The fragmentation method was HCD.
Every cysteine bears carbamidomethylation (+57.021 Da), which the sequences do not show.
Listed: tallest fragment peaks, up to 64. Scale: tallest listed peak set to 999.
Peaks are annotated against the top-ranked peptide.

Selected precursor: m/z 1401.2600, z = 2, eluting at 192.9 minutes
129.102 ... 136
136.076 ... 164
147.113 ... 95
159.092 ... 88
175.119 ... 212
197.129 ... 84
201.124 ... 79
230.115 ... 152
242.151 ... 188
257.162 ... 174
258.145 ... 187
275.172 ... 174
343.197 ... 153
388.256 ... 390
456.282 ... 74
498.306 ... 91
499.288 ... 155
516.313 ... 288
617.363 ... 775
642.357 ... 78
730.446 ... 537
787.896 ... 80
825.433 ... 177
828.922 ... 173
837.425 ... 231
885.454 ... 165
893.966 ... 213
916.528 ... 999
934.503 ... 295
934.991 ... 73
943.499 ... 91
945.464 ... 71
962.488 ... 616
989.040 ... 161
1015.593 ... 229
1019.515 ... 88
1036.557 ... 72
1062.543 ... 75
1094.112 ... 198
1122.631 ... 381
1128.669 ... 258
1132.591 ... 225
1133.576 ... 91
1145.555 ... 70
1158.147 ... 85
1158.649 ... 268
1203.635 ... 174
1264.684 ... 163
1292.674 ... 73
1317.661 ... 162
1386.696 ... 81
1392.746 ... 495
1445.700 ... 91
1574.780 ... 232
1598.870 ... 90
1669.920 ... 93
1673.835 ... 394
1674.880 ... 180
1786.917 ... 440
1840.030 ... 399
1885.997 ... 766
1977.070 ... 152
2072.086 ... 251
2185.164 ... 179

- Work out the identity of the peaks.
  y1 at 147.113 | y2 at 275.172 | y3 at 388.256 | y4 at 516.313 | y5 at 617.363 | y6 at 730.446 | y7 at 916.528 | y8 at 1015.593 | y9 at 1128.669 | y13 at 1598.870 | y14 at 1669.920 | y16 at 1840.030 | y17 at 1977.070 | y17^2+ at 989.040 | y19^2+ at 1094.112 | y20^2+ at 1122.631 | y21^2+ at 1158.147 | b9 at 825.433 | b10 at 962.488 | b11 at 1019.515 | b12 at 1132.591 | b13 at 1203.635 | b14 at 1317.661 | b16 at 1574.780 | b16^2+ at 787.896 | b17 at 1673.835 | b17^2+ at 837.425 | b18 at 1786.917 | b18^2+ at 893.966 | b19 at 1885.997 | b19^2+ at 943.499 | b20 at 2072.086 | b20^2+ at 1036.557 | b21 at 2185.164 | y1-18 at 129.102 | y2-18 at 257.162 | y2-17 at 258.145 | y4-18 at 498.306 | y4-17 at 499.288 | b10-17 at 945.464 | b17-17^2+ at 828.922 | b18-17^2+ at 885.454 | b19-18^2+ at 934.503 | b19-17^2+ at 934.991 | parent-17^2+ at 1392.746 | internal TQ at 230.115 | internal QL at 242.151 | internal LTQ at 343.197 | internal LTQL at 456.282 | imm. W at 159.092

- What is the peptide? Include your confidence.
  AMNGLAGPLHGLANQEVLVWLTQLQK (confidence 99%)

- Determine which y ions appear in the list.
  y1, y2, y3, y4, y5, y6, y7, y8, y9, y13, y14, y16, y17, y19, y20 and y21.

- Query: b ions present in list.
  b9, b10, b11, b12, b13, b14, b16, b17, b18, b19, b20 and b21.